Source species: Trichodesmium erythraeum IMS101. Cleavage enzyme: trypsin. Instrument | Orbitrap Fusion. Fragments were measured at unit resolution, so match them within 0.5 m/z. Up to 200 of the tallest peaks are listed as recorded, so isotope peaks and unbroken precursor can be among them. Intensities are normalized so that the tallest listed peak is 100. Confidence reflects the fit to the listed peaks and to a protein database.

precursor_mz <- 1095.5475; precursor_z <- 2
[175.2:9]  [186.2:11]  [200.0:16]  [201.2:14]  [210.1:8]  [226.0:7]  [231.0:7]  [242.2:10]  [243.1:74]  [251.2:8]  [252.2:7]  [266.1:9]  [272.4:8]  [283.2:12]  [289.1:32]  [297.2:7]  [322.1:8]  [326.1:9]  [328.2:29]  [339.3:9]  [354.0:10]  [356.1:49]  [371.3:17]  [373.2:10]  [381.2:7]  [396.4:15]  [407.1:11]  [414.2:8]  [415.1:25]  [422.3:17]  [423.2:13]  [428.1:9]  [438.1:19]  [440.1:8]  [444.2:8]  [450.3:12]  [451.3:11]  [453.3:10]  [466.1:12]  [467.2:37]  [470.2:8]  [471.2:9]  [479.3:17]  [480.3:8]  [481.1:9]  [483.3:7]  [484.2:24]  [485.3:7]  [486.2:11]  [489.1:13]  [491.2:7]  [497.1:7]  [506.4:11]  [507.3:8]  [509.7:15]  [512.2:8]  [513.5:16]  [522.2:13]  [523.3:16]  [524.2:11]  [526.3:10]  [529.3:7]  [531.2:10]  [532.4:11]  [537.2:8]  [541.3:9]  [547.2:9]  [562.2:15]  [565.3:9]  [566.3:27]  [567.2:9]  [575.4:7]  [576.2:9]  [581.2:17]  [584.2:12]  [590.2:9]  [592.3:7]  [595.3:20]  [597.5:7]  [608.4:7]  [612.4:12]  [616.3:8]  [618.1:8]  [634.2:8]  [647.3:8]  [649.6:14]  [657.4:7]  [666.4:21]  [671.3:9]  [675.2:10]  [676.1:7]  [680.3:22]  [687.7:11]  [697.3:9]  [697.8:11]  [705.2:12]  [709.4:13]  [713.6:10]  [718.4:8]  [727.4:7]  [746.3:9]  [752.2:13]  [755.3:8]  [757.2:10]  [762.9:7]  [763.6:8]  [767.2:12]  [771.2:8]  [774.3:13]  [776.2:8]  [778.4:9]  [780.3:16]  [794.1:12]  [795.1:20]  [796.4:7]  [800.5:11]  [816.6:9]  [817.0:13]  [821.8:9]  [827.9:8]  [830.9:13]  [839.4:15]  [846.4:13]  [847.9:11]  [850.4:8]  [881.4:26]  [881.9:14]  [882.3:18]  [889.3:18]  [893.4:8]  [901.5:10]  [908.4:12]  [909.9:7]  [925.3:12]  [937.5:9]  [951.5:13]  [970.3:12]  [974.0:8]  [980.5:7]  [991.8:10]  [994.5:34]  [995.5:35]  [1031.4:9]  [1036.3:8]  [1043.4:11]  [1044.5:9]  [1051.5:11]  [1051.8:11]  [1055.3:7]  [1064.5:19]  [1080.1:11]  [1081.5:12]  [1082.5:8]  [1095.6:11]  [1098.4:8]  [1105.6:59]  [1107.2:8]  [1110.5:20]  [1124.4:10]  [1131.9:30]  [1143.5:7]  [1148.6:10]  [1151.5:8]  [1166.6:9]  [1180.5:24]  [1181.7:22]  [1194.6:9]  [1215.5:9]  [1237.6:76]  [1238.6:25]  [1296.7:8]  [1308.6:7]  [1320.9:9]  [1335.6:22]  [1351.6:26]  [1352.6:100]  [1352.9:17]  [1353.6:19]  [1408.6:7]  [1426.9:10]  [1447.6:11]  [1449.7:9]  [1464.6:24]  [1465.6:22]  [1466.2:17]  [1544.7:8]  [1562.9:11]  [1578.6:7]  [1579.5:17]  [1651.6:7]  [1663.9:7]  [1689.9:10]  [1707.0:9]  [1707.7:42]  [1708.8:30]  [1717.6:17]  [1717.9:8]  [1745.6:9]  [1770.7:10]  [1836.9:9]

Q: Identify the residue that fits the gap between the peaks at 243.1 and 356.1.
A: The gap is 113.0, which matches leucine or isoleucine (L/I), residue mass 113.1.

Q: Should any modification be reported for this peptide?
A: No, there is none to report.

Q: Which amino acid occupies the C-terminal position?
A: Arginine, i.e. R.

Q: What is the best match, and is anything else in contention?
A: GANLQGANLNGADLTNTYLNR
ID confidence: 99%

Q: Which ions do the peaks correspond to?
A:
* 175.2 = y1+
* 289.1 = y2+
* 565.3 = y4+
* 666.4 = y5+
* 780.3 = y6+
* 881.4 = y7+
* 994.5 = y8+
* 1180.5 = y10+
* 1237.6 = y11+
* 1351.6 = y12+
* 1464.6 = y13+
* 1578.6 = y14+
* 243.1 = b3+
* 356.1 = b4+
* 484.2 = b5+
* 541.3 = b6+
* 612.4 = b7+
* 839.4 = b9+
* 1081.5 = b12+
* 547.2 = y4-H2O+
* 1447.6 = y13-NH3+
* 226.0 = b3-NH3+
* 466.1 = b5-H2O+
* 467.2 = b5-NH3+
* 523.3 = b6-H2O+
* 595.3 = b7-NH3+
* 1770.7 = b18-H2O+
* 328.2 = a4+
* 584.2 = a7+
* 485.3 = b5+ 13C
* 1082.5 = b12+ 13C
* 1181.7 = y10+ 13C
* 1238.6 = y11+ 13C
* 1465.6 = y13+ 13C